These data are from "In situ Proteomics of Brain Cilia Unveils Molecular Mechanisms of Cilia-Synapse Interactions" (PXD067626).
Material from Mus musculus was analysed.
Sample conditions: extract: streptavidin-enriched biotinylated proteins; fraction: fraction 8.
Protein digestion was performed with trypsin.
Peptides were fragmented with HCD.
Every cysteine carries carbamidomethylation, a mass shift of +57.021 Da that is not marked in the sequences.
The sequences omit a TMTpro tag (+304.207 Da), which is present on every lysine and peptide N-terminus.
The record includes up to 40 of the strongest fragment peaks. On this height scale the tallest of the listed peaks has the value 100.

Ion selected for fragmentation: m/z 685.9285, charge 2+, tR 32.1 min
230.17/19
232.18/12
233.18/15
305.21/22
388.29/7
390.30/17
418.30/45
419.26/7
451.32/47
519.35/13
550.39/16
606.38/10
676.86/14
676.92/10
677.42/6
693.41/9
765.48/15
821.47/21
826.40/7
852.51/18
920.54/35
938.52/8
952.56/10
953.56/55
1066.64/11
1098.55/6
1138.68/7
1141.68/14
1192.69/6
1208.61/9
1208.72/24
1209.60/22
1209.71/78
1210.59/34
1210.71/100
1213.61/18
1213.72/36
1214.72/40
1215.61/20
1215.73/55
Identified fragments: 451.32 y1+; 550.39 y2+; 765.48 y4+; 852.51 y5+; 953.56 y6+; 418.30 b1+; 519.35 b2+; 606.38 b3+; 693.41 b4+; 821.47 b5+; 920.54 b6+; 390.30 a1+; 676.92 parent-H2O++; 677.42 parent-NH3++; 305.21 cleaved tag
ID: ITSSQVK
Confidence: almost certain
Chemical formula: C48[13C]14H109N11[15N]4O18
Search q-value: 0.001
From protein: Vacuolar protein sorting-associated protein 8 homolog (Vps8, Q0P5W1)
Residues: 1329-1335
Taxon: Mus musculus
Observed mass: 1369.842 Da